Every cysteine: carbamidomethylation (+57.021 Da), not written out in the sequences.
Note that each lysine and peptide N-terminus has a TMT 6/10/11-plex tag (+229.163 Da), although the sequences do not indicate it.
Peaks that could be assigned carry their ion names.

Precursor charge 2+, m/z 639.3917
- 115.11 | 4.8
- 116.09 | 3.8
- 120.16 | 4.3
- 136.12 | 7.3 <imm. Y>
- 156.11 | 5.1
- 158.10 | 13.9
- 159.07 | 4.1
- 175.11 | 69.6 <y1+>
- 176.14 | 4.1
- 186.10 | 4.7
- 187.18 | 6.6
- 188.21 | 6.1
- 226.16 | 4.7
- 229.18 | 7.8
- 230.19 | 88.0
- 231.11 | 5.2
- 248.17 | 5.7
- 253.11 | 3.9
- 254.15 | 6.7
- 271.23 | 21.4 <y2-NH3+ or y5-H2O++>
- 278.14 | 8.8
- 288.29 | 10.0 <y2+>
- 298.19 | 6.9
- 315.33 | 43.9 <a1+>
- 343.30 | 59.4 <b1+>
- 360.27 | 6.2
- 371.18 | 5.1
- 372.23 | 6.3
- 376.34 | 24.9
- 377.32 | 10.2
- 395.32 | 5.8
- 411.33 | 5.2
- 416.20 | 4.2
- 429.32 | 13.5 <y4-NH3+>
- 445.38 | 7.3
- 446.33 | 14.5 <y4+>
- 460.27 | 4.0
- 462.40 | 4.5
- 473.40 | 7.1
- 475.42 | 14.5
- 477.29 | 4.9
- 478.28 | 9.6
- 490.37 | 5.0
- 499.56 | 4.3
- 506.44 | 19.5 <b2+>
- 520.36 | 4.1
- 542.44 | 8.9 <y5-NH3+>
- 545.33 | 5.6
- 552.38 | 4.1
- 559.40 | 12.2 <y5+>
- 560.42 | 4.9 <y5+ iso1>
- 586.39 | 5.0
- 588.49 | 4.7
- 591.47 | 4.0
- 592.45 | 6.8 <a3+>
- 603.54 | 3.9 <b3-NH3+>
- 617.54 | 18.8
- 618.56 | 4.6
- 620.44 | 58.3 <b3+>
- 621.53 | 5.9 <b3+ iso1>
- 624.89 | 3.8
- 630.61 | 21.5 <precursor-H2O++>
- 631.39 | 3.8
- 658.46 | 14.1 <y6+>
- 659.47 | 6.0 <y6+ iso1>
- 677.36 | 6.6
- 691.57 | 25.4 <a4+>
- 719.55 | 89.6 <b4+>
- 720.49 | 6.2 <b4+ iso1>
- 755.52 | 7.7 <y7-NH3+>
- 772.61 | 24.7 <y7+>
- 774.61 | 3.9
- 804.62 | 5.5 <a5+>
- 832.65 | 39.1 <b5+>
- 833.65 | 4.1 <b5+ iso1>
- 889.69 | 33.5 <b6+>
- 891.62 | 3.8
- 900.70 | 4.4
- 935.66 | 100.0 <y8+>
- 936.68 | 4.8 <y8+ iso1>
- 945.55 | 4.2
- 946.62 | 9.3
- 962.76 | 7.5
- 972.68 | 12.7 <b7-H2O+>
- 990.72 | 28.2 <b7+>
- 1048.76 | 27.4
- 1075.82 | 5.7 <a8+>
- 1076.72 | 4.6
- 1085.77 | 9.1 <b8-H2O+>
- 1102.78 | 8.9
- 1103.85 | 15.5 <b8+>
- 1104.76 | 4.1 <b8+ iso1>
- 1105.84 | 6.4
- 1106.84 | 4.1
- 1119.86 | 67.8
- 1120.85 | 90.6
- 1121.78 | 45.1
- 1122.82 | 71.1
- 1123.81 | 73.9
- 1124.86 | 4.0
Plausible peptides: {"IYNVIGTLR": "99%"}
PTMs: only the fixed ones; Calculated monoisotopic mass: 1276.7706 Da; Intensity explained: 50%; Precursor neutral mass: 1276.769 Da

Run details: The sample was obtained from Homo sapiens. The protein sample was treated with trypsin for digestion. The mass spectrometer used was Orbitrap Fusion, with HCD as the fragmentation method. The fragment scans are low resolution (about ±0.5 m/z).